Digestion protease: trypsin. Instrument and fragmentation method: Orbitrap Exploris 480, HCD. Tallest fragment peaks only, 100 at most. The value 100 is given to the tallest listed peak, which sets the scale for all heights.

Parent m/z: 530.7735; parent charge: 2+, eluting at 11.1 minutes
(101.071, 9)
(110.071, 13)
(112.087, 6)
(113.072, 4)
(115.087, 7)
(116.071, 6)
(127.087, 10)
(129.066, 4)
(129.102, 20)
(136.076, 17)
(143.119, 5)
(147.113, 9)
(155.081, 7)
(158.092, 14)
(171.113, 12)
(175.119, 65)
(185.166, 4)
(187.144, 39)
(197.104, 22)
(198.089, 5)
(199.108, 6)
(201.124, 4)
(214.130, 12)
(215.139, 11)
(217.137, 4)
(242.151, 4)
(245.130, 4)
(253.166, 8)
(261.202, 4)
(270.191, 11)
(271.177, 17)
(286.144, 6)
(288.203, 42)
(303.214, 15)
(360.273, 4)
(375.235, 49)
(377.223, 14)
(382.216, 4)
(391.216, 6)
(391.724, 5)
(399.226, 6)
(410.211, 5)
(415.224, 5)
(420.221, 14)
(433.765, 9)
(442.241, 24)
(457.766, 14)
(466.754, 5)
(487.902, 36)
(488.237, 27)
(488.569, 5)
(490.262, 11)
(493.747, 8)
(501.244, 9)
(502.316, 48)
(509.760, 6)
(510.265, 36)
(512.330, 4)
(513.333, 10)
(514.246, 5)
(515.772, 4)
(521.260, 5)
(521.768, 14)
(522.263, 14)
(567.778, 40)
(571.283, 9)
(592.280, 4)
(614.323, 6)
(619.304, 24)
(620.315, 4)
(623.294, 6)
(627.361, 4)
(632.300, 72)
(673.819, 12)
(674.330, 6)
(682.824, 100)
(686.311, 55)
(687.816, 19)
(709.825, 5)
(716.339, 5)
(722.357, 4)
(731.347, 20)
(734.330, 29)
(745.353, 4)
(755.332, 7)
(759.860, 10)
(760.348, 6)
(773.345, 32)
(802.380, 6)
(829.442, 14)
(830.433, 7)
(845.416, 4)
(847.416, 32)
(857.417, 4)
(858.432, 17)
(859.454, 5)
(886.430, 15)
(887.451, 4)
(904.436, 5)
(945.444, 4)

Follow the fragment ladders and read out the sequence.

From precursor m/z 530.7735 and charge 2+, the neutral mass comes to 1059.532 Da.

y-ion ladder, read starting at the C-terminus, from H2O plus a proton (19.018):
y1 175.119: +156.101 = R
y2 288.203: +113.084 = L/I
y3 375.235: +87.032 = S
y4 490.262: +115.027 = D
y5 619.304: +129.042 = E
y6 734.330: +115.026 = D
y7 847.416: +113.086 = L/I
Last y ion to whole peptide (MH+): 213.12 = tentatively G + R, or N + V, order unknown

In the b series, reading runs from the N-terminus and begins at a proton (1.007):
b2 214.130: +213.123 = tentatively G + R, or N + V, order unknown
b4 442.241: +228.111 = tentatively D + L/I, or E + V, or M + P, order unknown
b5 571.283: +129.042 = E
b6 686.311: +115.028 = D
b7 773.345: +87.034 = S
b8 886.430: +113.085 = L/I
How far from the last b ion to MH+ minus water? 156.10 = R

These steps get as far as <gap 213.123>LDEDSLR, leaving the gaps open. Leu and Ile weigh the same, so both are written L.

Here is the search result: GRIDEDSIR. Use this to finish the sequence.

- GR: calculated 213.123, observed 213.123
Total: 1059.531 Da calculated, 1059.532 Da from the precursor.

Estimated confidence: 0.99
Labelled peaks:
112.087,immonium R-NH3
158.092,y1-NH3
175.119,y1
197.104,b2-NH3
214.130,b2
270.191,y2-H2O
271.177,y2-NH3
286.144,b5²⁺
288.203,y2
375.235,y3
442.241,b4
490.262,y4
493.747,y8-NH3²⁺
521.768,precursor-H2O²⁺
522.263,precursor-NH3²⁺
571.283,b5
619.304,y5
686.311,b6
734.330,y6
755.332,b7-H2O
773.345,b7
847.416,y7
858.432,a8
886.430,b8